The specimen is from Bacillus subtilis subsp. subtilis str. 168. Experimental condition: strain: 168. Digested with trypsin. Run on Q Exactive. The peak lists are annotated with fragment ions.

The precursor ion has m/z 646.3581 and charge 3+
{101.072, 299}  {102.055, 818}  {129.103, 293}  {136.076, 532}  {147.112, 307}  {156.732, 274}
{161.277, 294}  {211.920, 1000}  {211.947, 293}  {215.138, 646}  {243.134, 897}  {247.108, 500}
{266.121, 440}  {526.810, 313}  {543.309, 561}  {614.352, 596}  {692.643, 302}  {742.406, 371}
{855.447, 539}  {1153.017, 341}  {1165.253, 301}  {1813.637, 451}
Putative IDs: no reliable match
Measured neutral mass: 1936.052 Da